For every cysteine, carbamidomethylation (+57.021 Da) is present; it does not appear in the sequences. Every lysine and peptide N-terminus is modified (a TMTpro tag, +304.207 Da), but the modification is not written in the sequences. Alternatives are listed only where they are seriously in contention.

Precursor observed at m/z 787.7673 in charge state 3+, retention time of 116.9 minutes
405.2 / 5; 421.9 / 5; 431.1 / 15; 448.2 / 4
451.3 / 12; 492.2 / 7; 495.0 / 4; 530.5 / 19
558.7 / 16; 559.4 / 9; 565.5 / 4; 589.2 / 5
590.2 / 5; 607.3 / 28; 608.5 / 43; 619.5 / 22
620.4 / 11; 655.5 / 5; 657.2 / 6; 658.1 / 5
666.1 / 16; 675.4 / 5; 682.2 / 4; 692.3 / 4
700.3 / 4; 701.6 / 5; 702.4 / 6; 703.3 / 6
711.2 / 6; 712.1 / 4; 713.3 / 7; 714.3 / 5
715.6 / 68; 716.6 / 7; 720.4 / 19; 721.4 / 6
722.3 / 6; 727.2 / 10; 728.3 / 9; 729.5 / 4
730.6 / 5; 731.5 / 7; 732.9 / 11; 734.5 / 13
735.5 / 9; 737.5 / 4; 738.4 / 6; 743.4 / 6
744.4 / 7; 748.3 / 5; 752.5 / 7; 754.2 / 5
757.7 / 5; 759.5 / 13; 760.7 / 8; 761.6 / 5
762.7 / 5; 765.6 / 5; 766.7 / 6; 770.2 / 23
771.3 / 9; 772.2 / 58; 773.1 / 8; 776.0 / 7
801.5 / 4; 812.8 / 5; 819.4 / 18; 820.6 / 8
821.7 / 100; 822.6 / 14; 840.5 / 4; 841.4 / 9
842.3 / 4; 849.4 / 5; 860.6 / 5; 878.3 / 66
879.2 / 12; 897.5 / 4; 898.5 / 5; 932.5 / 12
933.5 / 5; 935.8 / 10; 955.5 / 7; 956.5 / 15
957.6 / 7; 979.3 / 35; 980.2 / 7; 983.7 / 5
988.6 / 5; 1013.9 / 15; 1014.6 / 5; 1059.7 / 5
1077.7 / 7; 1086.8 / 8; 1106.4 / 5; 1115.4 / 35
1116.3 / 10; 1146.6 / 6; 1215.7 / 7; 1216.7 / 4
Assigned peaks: 405.2 = y4, 492.2 = y5 +S, 607.3 = y6 +D, 720.4 = y7 +L, 819.4 = y8 +V, 932.5 = y9 +I, 1146.6 = y11 +DV, 759.5 = b4, 860.6 = b5 +T, 988.6 = b6 +Q, 1059.7 = b7 +A, 530.5 = b7²⁺, 1215.7 = b9 +GV, 608.5 = b9²⁺, 666.1 = b10²⁺ +D, 715.6 = b11²⁺ +V, 772.2 = b12²⁺ +I, 821.7 = b13²⁺ +V, 878.3 = b14²⁺ +L, 935.8 = b15²⁺ +D, 979.3 = b16²⁺ +S, 1115.4 = b19²⁺ +SQG, 1013.9 = b17-H2O²⁺, 721.4 = y7 iso1, 820.6 = y8 iso1, 933.5 = y9 iso1, 1216.7 = b9 iso1
Putative peptide: LDLLTQAGVDVIVLDSSQGN
Est. probability: 0.90
Elemental formula: C96[13C]7H174N24[15N]2O36
Theoretical neutral mass: 2360.2760 Da
Precursor mass error: +1.7 ppm
Explained intensity: 54%
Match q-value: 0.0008
Observed mass: 2360.280 Da
Specificity: one end was not made by the enzyme
Order not shown by the fragments: L1-L4, G8-V9, S17-G19

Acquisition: The analysed material came from Homo sapiens. Proteolytic enzyme: trypsin. These are CID spectra acquired on Orbitrap Eclipse. Fragment masses are of low resolution, good to about 0.5 m/z.